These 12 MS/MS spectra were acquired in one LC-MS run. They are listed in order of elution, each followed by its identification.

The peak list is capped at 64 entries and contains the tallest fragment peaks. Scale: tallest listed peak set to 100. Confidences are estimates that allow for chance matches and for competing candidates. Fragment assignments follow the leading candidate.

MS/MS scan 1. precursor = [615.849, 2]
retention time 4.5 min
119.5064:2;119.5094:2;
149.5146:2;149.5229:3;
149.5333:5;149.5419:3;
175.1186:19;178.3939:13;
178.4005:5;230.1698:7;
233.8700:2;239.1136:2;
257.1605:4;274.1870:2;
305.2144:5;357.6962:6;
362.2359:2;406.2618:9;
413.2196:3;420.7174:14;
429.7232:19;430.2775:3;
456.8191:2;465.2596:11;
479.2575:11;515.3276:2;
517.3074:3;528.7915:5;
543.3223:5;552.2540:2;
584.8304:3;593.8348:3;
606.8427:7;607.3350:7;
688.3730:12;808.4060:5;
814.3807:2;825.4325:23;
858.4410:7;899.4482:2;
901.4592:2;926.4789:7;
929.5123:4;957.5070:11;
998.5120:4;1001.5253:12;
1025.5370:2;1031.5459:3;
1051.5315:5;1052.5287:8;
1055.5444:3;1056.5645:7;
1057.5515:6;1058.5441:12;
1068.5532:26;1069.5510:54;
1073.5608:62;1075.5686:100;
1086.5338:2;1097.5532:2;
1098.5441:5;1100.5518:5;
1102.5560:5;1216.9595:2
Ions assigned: 175.1186 is y1 | 274.1870 is y2 | 430.2775 is y4 | 517.3074 is y5 | 688.3730 is y7 | 825.4325 is y8 | 413.2196 is y8++ | 406.2618 is b1 | 543.3223 is b2 | 357.6962 is b4++ | 858.4410 is b6 | 429.7232 is b6++ | 957.5070 is b7 | 479.2575 is b7++ | 528.7915 is b8++ | 257.1605 is y2-NH3 | 808.4060 is y8-NH3 | 420.7174 is b6-H2O++ | 515.3276 is a2 | 929.5123 is a7 | 606.8427 is parent-H2O++ | 607.3350 is parent-NH3++ | 305.2144 is cleaved tag
Proposed peptide: [+304.2071]-THGNSGVVR 99%

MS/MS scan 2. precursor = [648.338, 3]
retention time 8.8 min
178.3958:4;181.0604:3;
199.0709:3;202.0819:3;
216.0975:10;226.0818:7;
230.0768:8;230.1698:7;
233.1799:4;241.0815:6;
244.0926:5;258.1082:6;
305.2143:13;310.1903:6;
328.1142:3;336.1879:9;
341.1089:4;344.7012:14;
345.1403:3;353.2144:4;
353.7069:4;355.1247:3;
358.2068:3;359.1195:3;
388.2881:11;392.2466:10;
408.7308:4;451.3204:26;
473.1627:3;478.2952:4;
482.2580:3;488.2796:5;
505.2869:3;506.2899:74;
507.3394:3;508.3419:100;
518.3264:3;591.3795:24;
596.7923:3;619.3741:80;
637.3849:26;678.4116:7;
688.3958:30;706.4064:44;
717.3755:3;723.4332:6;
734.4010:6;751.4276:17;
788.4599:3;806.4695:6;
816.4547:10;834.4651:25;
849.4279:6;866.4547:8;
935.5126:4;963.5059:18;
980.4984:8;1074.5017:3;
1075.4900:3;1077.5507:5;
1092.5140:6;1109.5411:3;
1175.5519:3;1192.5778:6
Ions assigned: 451.3204 is y1 | 508.3419 is y2 | 637.3849 is y3 | 751.4276 is y4 | 866.4547 is y5 | 980.4984 is y6 | 1109.5411 is y7 | 392.2466 is b1 | 506.2899 is b2 | 619.3741 is b3 | 706.4064 is b4 | 834.4651 is b5 | 963.5059 is b6 | 1077.5507 is b7 | 1192.5778 is b8 | 310.1903 is y3-H2O++ | 734.4010 is y4-NH3 | 849.4279 is y5-NH3 | 1092.5140 is y7-NH3 | 488.2796 is b2-H2O | 688.3958 is b4-H2O | 816.4547 is b5-H2O | 1175.5519 is b8-NH3 | 478.2952 is a2 | 591.3795 is a3 | 678.4116 is a4 | 806.4695 is a5 | 935.5126 is a6 | 202.0819 is int ND-CO | 216.0975 is int SQ | 226.0818 is int EN-H2O | 230.0768 is int ND | 244.0926 is int EN | 258.1082 is int QE | 341.1089 is int END-H2O | 345.1403 is int SQE | 359.1195 is int END | 473.1627 is int ENDN | 305.2143 is cleaved tag
Proposed peptide: [+304.2071]-SNLSQENDNEGK[+304.2071] 99%

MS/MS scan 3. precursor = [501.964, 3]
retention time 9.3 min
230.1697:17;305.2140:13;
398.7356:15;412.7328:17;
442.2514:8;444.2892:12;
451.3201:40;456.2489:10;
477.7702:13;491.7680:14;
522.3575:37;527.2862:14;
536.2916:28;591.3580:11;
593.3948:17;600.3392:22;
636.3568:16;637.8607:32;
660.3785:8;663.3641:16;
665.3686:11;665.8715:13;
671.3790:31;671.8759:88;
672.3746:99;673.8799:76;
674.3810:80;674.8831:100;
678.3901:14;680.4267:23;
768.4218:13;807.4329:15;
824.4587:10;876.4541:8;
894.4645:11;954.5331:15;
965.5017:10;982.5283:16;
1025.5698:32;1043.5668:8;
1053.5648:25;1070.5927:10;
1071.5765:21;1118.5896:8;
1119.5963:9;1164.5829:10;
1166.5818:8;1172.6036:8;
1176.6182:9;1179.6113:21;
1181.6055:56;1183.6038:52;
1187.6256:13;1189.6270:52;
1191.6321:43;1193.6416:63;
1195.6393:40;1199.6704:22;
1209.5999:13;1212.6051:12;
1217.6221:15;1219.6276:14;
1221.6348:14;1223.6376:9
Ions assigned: 451.3201 is y1 | 522.3575 is y2 | 593.3948 is y3 | 680.4267 is y4 | 1043.5668 is y7 | 824.4587 is b4 | 412.7328 is b4++ | 456.2489 is b5++ | 982.5283 is b6 | 491.7680 is b6++ | 1053.5648 is b7 | 527.2862 is b7++ | 591.3580 is b2-NH3 | 678.3901 is b3-NH3 | 807.4329 is b4-NH3 | 894.4645 is b5-NH3 | 965.5017 is b6-NH3 | 954.5331 is a6 | 1025.5698 is a7 | 305.2140 is cleaved tag
Proposed peptide: [+304.2071]-RFSESAAK[+304.2071] 99%

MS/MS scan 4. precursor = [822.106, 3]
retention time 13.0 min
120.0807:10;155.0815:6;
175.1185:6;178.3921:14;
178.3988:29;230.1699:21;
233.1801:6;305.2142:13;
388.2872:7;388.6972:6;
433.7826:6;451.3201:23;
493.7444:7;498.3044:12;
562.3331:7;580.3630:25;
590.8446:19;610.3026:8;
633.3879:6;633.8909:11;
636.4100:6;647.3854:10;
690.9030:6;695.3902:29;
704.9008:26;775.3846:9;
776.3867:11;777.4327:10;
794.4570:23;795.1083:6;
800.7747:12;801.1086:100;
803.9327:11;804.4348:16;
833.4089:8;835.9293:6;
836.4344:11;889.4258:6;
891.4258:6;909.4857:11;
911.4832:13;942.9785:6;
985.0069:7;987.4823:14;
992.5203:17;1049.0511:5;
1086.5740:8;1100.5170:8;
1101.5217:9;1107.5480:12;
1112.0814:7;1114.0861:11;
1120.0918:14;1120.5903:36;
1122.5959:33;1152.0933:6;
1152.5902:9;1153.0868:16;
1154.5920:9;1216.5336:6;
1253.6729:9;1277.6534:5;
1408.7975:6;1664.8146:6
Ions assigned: 451.3201 is y1 | 580.3630 is y2 | 695.3902 is y3 | 794.4570 is y4 | 909.4857 is y5 | 433.7826 is b2++ | 498.3044 is b3++ | 562.3331 is b4++ | 590.8446 is b5++ | 647.3854 is b6++ | 1408.7975 is b7 | 704.9008 is b7++ | 835.9293 is b9++ | 942.9785 is b11++ | 777.4327 is y4-NH3 | 992.5203 is y6-CH4SO | 1107.5480 is y7-CH4SO | 1277.6534 is y9-CH4SO | 800.7747 is parent-CH4SO+++ | 305.2142 is cleaved tag | 836.4344 is b9++ iso1
Proposed peptide: [+304.2071]-K[+304.2071]EEQGIDM[+15.9949]DVDEK[+304.2071] 99%

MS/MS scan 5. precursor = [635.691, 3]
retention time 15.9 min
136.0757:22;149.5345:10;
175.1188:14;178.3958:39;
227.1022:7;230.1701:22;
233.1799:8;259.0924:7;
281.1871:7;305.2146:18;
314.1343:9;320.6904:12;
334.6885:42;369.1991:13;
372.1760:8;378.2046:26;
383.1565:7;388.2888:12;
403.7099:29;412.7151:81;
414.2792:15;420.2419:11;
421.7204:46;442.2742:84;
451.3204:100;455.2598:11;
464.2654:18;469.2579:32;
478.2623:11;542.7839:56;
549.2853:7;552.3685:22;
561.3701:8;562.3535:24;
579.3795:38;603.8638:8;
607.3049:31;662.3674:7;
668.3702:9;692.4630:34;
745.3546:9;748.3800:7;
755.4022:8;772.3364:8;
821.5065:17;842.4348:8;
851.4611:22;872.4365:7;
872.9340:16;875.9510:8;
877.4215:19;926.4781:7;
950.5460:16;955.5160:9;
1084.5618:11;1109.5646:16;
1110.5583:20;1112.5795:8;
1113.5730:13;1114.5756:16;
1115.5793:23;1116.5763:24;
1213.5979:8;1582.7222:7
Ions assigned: 451.3204 is y1 | 579.3795 is y2 | 692.4630 is y3 | 821.5065 is y4 | 950.5460 is y5 | 442.2742 is b1 | 668.3702 is b3 | 334.6885 is b3++ | 755.4022 is b4 | 378.2046 is b4++ | 842.4348 is b5 | 421.7204 is b5++ | 955.5160 is b6 | 478.2623 is b6++ | 1084.5618 is b7 | 542.7839 is b7++ | 1213.5979 is b8 | 607.3049 is b8++ | 561.3701 is y2-H2O | 562.3535 is y2-NH3 | 369.1991 is b4-H2O++ | 412.7151 is b5-H2O++ | 469.2579 is b6-H2O++ | 414.2792 is a1 | 227.1022 is int PE | 259.0924 is int EE | 314.1343 is int PES | 372.1760 is int LEE | 305.2146 is cleaved tag
Proposed peptide: [+304.2071]-HPESSLEELQK[+304.2071] 99%

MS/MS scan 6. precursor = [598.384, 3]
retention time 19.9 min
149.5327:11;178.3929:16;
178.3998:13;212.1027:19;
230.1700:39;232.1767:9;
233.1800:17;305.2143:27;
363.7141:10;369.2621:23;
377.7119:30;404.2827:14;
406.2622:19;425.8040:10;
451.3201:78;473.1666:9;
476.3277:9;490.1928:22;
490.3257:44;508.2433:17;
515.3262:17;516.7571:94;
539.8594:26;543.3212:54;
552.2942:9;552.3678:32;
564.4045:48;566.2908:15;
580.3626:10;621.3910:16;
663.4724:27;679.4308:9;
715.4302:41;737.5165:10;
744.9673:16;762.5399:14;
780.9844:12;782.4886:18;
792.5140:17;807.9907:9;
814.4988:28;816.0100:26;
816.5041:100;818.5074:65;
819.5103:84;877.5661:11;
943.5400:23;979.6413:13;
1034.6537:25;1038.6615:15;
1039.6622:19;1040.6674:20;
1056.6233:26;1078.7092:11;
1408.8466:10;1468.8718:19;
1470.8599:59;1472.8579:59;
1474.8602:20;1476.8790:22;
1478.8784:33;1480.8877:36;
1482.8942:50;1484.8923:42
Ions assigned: 451.3201 is y1 | 552.3678 is y2 | 715.4302 is y3 | 814.4988 is y4 | 943.5400 is y5 | 1056.6233 is y6 | 737.5165 is b1 | 369.2621 is b1++ | 425.8040 is b2++ | 979.6413 is b3 | 490.3257 is b3++ | 1078.7092 is b4 | 539.8594 is b4++ | 621.3910 is b5++ | 305.2143 is cleaved tag
Proposed peptide: [+304.2071]-K[+304.2071]IEVYTK[+304.2071] 99%

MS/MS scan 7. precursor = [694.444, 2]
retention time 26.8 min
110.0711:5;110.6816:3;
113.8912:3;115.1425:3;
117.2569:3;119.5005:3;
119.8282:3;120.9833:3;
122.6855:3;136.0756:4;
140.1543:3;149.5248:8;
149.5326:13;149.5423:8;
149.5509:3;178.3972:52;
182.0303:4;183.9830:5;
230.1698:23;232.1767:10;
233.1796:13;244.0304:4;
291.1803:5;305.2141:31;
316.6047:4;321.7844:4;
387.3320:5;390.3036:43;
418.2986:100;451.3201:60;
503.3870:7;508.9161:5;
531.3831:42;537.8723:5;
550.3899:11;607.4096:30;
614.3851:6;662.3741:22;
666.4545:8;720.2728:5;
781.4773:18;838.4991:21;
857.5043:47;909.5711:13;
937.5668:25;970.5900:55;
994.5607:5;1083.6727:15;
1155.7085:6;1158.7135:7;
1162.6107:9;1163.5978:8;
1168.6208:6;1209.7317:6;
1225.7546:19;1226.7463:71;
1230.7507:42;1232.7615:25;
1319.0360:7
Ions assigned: 451.3201 is y1 | 550.3899 is y2 | 607.4096 is y3 | 857.5043 is y5 | 970.5900 is y6 | 418.2986 is b1 | 531.3831 is b2 | 781.4773 is b4 | 838.4991 is b5 | 937.5668 is b6 | 390.3036 is a1 | 503.3870 is a2 | 666.4545 is a3 | 909.5711 is a6 | 136.0756 is immonium Y | 305.2141 is cleaved tag
Proposed peptide: [+304.2071]-IIYSGVK[+304.2071] 95%

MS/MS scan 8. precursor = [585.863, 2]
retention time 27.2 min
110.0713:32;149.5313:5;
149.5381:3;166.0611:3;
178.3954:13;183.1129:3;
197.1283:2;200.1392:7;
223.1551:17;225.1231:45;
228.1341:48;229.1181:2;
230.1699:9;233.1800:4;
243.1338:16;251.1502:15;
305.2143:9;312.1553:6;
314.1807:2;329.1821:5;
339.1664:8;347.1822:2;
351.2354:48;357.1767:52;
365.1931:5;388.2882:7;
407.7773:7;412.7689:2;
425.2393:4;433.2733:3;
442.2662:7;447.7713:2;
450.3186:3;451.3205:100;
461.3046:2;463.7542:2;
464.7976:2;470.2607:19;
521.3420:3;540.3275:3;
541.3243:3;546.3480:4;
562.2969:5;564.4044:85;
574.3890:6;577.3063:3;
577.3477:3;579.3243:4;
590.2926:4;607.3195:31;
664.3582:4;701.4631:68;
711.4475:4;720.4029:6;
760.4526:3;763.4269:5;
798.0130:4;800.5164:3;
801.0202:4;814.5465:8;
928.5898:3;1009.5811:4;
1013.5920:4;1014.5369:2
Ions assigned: 451.3205 is y1 | 564.4044 is y2 | 701.4631 is y3 | 814.5465 is y4 | 407.7773 is y4++ | 928.5898 is y5 | 464.7976 is y5++ | 521.3420 is y6++ | 243.1338 is b2 | 357.1767 is b3 | 470.2607 is b4 | 607.3195 is b5 | 720.4029 is b6 | 225.1231 is b2-H2O | 339.1664 is b3-H2O | 590.2926 is b5-NH3 | 329.1821 is a3 | 442.2662 is a4 | 579.3243 is a5 | 577.3477 is parent-NH3++ | 200.1392 is int LN-CO | 223.1551 is int IH-CO | 228.1341 is int LN | 251.1502 is int IH | 365.1931 is int NIH | 110.0713 is immonium H | 305.2143 is cleaved tag
Proposed peptide: [+42.0106]-SLNIHIK[+304.2071] 99%

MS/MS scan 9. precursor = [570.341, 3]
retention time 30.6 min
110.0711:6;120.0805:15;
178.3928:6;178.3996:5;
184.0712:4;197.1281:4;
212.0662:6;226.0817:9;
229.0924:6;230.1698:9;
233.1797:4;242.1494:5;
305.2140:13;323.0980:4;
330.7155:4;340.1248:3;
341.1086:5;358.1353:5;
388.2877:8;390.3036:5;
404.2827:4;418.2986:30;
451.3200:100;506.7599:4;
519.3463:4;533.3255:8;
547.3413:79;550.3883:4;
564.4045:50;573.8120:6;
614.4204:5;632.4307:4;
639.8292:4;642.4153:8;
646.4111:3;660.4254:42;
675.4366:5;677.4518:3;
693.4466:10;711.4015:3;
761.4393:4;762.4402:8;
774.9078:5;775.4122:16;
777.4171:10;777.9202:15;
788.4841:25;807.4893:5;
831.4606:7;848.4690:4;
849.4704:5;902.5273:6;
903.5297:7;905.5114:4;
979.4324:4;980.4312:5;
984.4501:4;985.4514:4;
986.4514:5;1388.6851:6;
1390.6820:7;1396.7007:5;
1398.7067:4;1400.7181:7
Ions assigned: 451.3200 is y1 | 564.4045 is y2 | 693.4466 is y3 | 807.4893 is y4 | 418.2986 is b1 | 547.3413 is b2 | 660.4254 is b3 | 788.4841 is b4 | 902.5273 is b5 | 675.4366 is y3-H2O | 903.5297 is y5-H2O | 642.4153 is b3-H2O | 390.3036 is a1 | 519.3463 is a2 | 632.4307 is a3 | 229.0924 is int NN | 242.1494 is int LQ | 340.1248 is int NNE-H2O | 358.1353 is int NNE | 305.2140 is cleaved tag
Proposed peptide: [+304.2071]-LELQNNELK[+304.2071] 99%

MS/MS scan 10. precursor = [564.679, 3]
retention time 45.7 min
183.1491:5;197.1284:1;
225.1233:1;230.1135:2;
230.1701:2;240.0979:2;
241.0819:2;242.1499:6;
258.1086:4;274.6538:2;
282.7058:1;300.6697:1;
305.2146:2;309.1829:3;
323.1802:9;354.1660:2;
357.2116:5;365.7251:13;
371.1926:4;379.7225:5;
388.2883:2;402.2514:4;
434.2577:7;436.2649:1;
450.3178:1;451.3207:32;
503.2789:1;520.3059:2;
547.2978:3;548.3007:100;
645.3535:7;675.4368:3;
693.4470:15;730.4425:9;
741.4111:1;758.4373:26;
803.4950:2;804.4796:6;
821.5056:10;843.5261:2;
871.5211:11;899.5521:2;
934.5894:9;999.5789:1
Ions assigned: 451.3207 is y1 | 282.7058 is y2++ | 693.4470 is y3 | 821.5056 is y4 | 934.5894 is y5 | 434.2577 is b1 | 548.3007 is b2 | 645.3535 is b3 | 758.4373 is b4 | 871.5211 is b5 | 999.5789 is b6 | 675.4368 is y3-H2O | 803.4950 is y4-H2O | 804.4796 is y4-NH3 | 402.2514 is y4-H2O++ | 741.4111 is b4-NH3 | 520.3059 is a2 | 730.4425 is a4 | 843.5261 is a5 | 230.1135 is int QE-CO | 240.0979 is int QE-H2O | 242.1499 is int LQ | 258.1086 is int QE | 371.1926 is int LQE | 305.2146 is cleaved tag
Proposed peptide: [+304.2071]-ENPILQELK[+304.2071] 99%

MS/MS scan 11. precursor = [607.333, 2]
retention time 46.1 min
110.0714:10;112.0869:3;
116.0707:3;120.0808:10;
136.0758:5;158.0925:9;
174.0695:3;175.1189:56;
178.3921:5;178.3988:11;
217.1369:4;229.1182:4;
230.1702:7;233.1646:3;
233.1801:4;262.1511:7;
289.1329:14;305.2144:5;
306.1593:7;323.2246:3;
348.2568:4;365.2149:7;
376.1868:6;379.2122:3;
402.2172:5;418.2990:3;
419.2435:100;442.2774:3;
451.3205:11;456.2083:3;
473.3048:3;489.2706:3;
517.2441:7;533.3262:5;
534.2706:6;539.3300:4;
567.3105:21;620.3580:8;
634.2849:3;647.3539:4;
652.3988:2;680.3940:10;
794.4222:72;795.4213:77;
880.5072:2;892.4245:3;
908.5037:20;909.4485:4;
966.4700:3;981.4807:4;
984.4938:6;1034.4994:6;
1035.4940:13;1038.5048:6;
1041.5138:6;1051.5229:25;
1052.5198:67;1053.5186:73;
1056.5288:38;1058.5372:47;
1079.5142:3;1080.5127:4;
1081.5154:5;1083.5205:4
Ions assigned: 175.1189 is y1 | 306.1593 is y2 | 419.2435 is y3 | 534.2706 is y4 | 647.3539 is y5 | 794.4222 is y6 | 567.3105 is b2 | 680.3940 is b3 | 795.4213 is b4 | 908.5037 is b5 | 158.0925 is y1-NH3 | 289.1329 is y2-NH3 | 402.2172 is y3-NH3 | 517.2441 is y4-NH3 | 652.3988 is a3 | 880.5072 is a5 | 229.1182 is int ID | 376.1868 is int FID | 489.2706 is int FIDL | 112.0869 is immonium R-NH3 | 120.0808 is immonium F | 305.2144 is cleaved tag
Proposed peptide: [+304.2071]-DFIDLMR 99%

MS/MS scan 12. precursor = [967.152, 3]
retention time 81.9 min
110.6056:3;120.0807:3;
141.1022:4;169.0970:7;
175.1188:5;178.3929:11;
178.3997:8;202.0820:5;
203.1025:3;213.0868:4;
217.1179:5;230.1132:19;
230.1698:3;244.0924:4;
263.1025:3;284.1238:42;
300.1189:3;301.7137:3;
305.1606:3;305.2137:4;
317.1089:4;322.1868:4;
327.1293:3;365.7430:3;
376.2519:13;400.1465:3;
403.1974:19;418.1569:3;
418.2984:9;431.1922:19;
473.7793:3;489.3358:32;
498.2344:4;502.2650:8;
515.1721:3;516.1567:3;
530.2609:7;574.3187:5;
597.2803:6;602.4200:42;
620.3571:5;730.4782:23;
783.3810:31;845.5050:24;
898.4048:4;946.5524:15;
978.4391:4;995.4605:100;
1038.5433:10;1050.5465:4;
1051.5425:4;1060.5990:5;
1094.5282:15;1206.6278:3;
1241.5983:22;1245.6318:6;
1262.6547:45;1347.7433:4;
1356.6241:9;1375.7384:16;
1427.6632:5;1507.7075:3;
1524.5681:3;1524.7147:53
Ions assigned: 175.1188 is y1 | 322.1868 is y2 | 597.2803 is y5 | 783.3810 is y7 | 898.4048 is y8 | 995.4605 is y9 | 498.2344 is y9++ | 1094.5282 is y10 | 1241.5983 is y11 | 1356.6241 is y12 | 1427.6632 is y13 | 1524.7147 is y14 | 376.2519 is b1 | 489.3358 is b2 | 602.4200 is b3 | 730.4782 is b4 | 845.5050 is b5 | 946.5524 is b6 | 1060.5990 is b7 | 1262.6547 is b9 | 1375.7384 is b10 | 305.1606 is y2-NH3 | 978.4391 is y9-NH3 | 1245.6318 is b9-NH3 | 1347.7433 is a10 | 141.1022 is int PA-CO | 169.0970 is int PA | 202.0820 is int NS | 213.0868 is int PD | 244.0924 is int QD | 263.1025 is int DF | 284.1238 is int PAD | 300.1189 is int PDS | 317.1089 is int NSD | 418.1569 is int DTNS | 431.1922 is int PADF | 530.2609 is int PADFV | 120.0807 is immonium F | 305.2137 is cleaved tag
Proposed peptide: [+304.2071]-ALLQDTNSDIPADFVPDSVSGMFR 99%

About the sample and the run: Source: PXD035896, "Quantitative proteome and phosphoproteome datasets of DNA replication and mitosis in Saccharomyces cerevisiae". The sample is from Saccharomyces cerevisiae. Cells harvested by centrifugation, rinsed with 20% TCA, digested, TMT-labelled and multiplexed; proteome and phosphopeptide-enriched fractions analysed on Orbitrap Fusion Lumos and Orbitrap Eclipse. Experimental condition: strain: W303; material: cells; genotype: wild type; medium: YEPD (yeast extract, peptone, glucose); method: TMT isobaric labelling. The protein sample was treated with trypsin for digestion. These are HCD spectra.